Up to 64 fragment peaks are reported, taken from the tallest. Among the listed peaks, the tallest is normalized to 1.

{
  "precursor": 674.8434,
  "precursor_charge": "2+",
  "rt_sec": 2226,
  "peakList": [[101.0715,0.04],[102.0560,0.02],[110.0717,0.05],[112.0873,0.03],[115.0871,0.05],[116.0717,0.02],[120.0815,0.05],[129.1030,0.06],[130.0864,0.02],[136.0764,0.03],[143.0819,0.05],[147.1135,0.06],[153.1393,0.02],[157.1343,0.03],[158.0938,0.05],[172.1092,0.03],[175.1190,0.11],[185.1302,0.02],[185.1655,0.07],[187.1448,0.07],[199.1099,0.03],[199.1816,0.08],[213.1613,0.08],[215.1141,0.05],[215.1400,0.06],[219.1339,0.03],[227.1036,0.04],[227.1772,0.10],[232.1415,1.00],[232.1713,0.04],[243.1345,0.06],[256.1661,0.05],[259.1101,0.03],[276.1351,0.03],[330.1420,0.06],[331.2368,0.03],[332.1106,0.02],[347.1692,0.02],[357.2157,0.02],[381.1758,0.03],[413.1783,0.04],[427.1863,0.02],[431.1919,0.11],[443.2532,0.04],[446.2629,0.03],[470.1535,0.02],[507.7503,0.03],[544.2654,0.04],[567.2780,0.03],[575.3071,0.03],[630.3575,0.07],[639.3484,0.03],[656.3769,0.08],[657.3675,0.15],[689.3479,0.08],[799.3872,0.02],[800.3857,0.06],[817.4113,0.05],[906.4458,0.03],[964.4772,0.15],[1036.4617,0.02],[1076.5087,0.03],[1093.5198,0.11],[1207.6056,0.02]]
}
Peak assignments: y8 at 964.48; y9 at 1093.52; y6 at 689.35; y1 at 147.11; y7-17 at 800.39; y1-18 at 129.10; imm F at 120.08; b3 at 256.17; y7 at 817.41; a2 at 115.09; b2 at 143.08; imm Q at 101.07; y4 at 446.26; y3 at 331.24; y5 at 575.31; imm E at 102.06; y1-17 at 130.09
Top candidate: AAIEFQNEDLAK - confident
Calculated mass: 1347.6670 Da
Precursor error: +3.9 ppm
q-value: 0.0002
Protein match: Mitochondrial 15S rRNA processing factor CCM1 (CCM1, P48237)
Protein's organism: Saccharomyces cerevisiae

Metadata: organism=Saccharomyces cerevisiae. The sample: material: mitochondria; genotype: wild type; method: Orbitrap Exploris 480, DDA positive mode. Digestion of the proteins employed trypsin. Peptide fragmentation: HCD.